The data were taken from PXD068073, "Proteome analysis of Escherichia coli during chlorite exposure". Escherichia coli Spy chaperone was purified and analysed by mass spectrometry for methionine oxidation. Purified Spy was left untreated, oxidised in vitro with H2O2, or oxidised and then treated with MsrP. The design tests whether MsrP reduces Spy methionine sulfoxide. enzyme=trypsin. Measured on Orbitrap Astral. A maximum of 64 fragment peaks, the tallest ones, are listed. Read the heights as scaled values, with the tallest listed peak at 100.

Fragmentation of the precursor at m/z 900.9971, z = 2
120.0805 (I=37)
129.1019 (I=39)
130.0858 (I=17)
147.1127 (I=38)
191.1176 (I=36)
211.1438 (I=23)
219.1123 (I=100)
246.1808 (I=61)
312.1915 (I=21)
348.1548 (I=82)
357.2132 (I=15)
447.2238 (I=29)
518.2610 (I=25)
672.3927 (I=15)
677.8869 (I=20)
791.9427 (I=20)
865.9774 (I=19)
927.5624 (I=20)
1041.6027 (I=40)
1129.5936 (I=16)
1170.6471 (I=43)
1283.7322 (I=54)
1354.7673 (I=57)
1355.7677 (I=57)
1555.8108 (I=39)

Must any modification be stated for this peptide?
No modifications to list.

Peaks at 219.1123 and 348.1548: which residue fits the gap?
It works out to 129.0425, which fits glutamate (E) (residue mass 129.0426).

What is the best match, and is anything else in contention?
{"AFEVALENVRPTVEVK": 0.99}

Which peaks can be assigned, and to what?
mz,ion
147.1127,y1
246.1808,y2
672.3927,y6
927.5624,y8
1041.6027,y9
1170.6471,y10
1283.7322,y11
1354.7673,y12
677.8869,y12++
791.9427,y14++
219.1123,b2
348.1548,b3
447.2238,b4
518.2610,b5
1129.5936,b10
1555.8108,b14
129.1019,y1-H2O
130.0858,y1-NH3
357.2132,y3-H2O
191.1176,a2
120.0805,imm F
1355.7677,y12 M+1

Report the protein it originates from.
Small ribosomal subunit protein uS7 (rpsG, P66607), residues 61 to 76.